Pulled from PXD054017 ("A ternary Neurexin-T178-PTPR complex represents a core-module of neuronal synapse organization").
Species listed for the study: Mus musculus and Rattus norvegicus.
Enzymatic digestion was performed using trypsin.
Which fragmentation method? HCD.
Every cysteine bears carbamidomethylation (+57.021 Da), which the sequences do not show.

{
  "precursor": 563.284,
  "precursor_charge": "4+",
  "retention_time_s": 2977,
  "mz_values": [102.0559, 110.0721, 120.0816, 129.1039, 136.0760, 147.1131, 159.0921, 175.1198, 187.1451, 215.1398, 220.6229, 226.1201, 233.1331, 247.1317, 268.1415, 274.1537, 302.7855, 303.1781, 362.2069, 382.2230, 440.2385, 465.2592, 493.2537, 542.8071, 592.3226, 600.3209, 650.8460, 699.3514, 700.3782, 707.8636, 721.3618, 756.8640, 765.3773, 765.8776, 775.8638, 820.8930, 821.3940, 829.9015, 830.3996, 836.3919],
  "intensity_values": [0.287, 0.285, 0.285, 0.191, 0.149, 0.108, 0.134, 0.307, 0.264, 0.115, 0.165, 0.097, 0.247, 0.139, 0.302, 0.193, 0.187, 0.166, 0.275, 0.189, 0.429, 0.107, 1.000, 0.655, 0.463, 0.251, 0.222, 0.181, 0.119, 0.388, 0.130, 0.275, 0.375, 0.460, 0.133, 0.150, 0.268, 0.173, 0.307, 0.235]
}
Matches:
#1 (-17.03)-QRPQVEDNTDIRDFIHQR, confident, 99%
Modifications: cyclisation to pyroglutamate on the N-terminus
Calculated monoisotopic mass: 2249.0937 Da
Intensity explained: 84%
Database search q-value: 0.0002
Peak assignments: 102.0559 immonium E, 110.0721 immonium H, 120.0816 immonium F, 175.1198 y1, 220.6229 y3 2+, 226.1201 int. PQ, 247.1317 b4 2+, 268.1415 b2, 303.1781 y2, 362.2069 y8 3+, 382.2230 int. RPQ, 440.2385 y3, 465.2592 a4, 493.2537 b4, 542.8071 y8 2+, 592.3226 b5, 600.3209 y9 2+, 650.8460 y10 2+, 699.3514 y11-NH3 2+, 707.8636 y11 2+, 721.3618 b6, 756.8640 y12-NH3 2+, 765.3773 y12 2+, 765.8776 y12 2+ isotope, 775.8638 b13 2+, 820.8930 y13-H2O 2+, 821.3940 y13-NH3 2+, 829.9015 y13 2+, 830.3996 y13 2+ isotope, 836.3919 b7